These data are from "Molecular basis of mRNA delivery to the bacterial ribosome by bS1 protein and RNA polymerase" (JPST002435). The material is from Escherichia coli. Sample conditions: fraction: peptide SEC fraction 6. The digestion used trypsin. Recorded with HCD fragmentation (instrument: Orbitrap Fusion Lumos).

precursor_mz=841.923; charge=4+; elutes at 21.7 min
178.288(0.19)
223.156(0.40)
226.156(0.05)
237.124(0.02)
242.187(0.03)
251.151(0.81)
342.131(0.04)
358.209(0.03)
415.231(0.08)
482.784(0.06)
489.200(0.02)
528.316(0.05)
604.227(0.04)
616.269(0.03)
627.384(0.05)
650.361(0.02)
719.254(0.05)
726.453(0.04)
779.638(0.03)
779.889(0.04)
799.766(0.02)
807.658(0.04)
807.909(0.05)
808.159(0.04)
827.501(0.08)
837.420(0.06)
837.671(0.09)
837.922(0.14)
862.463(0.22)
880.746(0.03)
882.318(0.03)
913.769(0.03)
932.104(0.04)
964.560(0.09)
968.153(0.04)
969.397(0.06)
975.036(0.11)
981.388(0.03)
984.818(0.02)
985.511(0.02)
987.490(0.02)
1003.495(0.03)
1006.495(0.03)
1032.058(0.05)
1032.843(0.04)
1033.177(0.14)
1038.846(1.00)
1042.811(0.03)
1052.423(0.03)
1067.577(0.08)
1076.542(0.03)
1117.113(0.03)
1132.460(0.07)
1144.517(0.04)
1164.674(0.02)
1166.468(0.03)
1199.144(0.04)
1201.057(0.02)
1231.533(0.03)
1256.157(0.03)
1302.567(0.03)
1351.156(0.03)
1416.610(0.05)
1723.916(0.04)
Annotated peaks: 358.209 = y4, 415.231 = y5 +G, 528.316 = y6 +L, 627.384 = y7 +V, 726.453 = y8 +V, 827.501 = y9 +T, 964.560 = y10 +H, 482.784 = y10²⁺, 1164.674 = y12 +SI, 1723.916 = y17, 862.463 = y17²⁺, 975.036 = y19²⁺ +PK, 650.361 = y19³⁺, 1032.058 = y20²⁺ +N, 1067.577 = y21²⁺ +A, 1117.113 = y22²⁺ +V, 1256.157 = y24²⁺ +DY, 968.153 = y27³⁺ +EFD, 1006.495 = y28³⁺ +D, 1038.846 = y29³⁺ +P, 1076.542 = y30³⁺ +L, 807.658 = y30⁴⁺, 251.151 = b2 +HL, 969.397 = b8, 1132.460 = b9 +Y, 1231.533 = b10 +V, 616.269 = b10²⁺, 1302.567 = b11 +A, 1416.610 = b12 +N, 1144.517 = b20²⁺, 1201.057 = b21²⁺ +I, 223.156 = a2, 837.420 = parent-H2O⁴⁺, 837.671 = parent-NH3⁴⁺, 226.156 = PK internal, 342.131 = PDE internal, 489.200 = PDEF internal, 604.227 = PDEFD internal, 719.254 = PDEFDD internal, 807.909 = y30⁴⁺ M+1, 808.159 = y30⁴⁺ M+2, 837.922 = parent-NH3⁴⁺ M+1
Candidate peptides:
#1 HLPDEFDDYVANPKPNGYQSIHTVVLGPGGK | 99%
Modifications: none | Formula: C152H226N40O47 | Calculated monoisotopic mass: 3363.6524 Da | Protein: GTP pyrophosphokinase (relA, P0AG22) | Residues the ladder does not order: E5-D7, P13-K14, P15-Q19, P28-K31